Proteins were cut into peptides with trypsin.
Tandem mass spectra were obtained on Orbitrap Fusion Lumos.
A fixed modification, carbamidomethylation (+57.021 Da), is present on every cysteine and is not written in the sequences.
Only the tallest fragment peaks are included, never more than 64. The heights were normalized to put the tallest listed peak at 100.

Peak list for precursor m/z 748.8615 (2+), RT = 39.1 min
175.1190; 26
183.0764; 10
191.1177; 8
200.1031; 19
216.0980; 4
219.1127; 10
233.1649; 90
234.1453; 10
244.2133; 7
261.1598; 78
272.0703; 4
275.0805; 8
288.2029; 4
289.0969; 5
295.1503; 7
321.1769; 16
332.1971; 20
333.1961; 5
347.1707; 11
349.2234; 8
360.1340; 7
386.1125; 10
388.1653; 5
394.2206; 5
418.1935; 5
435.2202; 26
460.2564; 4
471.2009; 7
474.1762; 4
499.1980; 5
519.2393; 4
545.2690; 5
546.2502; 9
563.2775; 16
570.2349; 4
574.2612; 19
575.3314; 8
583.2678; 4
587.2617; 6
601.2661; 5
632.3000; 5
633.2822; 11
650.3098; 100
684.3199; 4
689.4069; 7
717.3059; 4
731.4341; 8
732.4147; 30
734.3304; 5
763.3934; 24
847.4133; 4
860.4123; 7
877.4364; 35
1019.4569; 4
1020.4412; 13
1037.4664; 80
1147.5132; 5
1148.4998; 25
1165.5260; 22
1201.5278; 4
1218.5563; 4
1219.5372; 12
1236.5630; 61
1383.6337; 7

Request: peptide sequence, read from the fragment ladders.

The precursor has m/z 748.8615 and charge 2+, which gives a neutral mass of 1495.708 Da.

y ions read from the C-terminal end; the starting point is water plus a proton (19.018):
y2 234.1453: +215.1275 = a gap, perhaps K + S
y3 321.1769: +87.0316 = S
y4 435.2202: +114.0433 = N
y5 563.2775: +128.0573 = Q
y6 650.3098: +87.0323 = S
y7 763.3934: +113.0836 = L/I
y8 877.4364: +114.0430 = N
y9 1037.4664: +160.0300 = C(+57.02)
y10 1165.5260: +128.0596 = Q
y11 1236.5630: +71.0370 = A
y12 1383.6337: +147.0707 = F
From the last y ion to the whole peptide (MH+): 113.08 = L/I

b ladder, read from the N-terminal end, beginning with a proton (1.007):
b2 261.1598: +260.1525 = a gap, perhaps F + L/I
b3 332.1971: +71.0373 = A
b4 460.2564: +128.0593 = Q
b6 734.3304: +274.0740 = a gap, perhaps C(+57.02) + N
b7 847.4133: +113.0829 = L/I

These singly charged ions give only part of the sequence: LFAQCNLSQNS{215.1275}. L stands for leucine or isoleucine, which have the same mass.

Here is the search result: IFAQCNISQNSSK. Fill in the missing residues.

215.1275: SK, 215.127 by calculation
Peptide mass: 1495.709 Da (calculated).

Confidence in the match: confident, 99%
Identified fragments:
234.1453,y2
321.1769,y3
435.2202,y4
563.2775,y5
650.3098,y6
763.3934,y7
877.4364,y8
1037.4664,y9
519.2393,y9^2+
1165.5260,y10
583.2678,y10^2+
1236.5630,y11
1383.6337,y12
261.1598,b2
332.1971,b3
460.2564,b4
734.3304,b6
847.4133,b7
418.1935,y4-NH3
545.2690,y5-H2O
546.2502,y5-NH3
632.3000,y6-H2O
633.2822,y6-NH3
860.4123,y8-NH3
1019.4569,y9-H2O
1020.4412,y9-NH3
1147.5132,y10-H2O
1148.4998,y10-NH3
574.2612,y10-H2O^2+
1218.5563,y11-H2O
1219.5372,y11-NH3
717.3059,b6-NH3
233.1649,a2
191.1177,internal FA-CO
200.1031,internal AQ
216.0980,internal SQ
219.1127,internal FA
275.0805,internal CN
289.0969,internal QC
347.1707,internal FAQ
360.1340,internal AQC
388.1653,internal CNI
474.1762,internal AQCN